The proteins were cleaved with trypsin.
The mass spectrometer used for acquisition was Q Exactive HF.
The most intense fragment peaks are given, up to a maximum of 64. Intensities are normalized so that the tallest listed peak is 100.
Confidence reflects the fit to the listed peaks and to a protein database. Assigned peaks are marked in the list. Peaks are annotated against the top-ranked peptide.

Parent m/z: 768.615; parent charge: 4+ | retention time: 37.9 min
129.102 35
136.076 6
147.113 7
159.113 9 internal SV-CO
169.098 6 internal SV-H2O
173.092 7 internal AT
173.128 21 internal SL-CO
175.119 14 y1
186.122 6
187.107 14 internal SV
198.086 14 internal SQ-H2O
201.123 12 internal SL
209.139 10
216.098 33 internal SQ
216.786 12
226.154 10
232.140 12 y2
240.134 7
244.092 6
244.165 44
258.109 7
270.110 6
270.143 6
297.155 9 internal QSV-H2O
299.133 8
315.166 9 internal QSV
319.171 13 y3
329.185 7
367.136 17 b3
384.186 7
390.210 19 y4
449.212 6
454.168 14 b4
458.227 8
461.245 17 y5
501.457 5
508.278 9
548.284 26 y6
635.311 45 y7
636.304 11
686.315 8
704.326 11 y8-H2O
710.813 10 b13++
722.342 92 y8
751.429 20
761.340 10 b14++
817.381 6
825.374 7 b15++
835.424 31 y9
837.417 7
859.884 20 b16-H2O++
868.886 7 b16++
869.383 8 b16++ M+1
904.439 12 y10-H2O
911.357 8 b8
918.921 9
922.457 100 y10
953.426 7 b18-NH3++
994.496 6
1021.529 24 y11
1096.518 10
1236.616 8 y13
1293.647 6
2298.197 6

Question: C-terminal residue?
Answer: Residue: arginine (R).

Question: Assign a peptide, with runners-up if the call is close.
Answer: DNHSSQQNPRNAATQSVSQVSLSSSAASGR - confident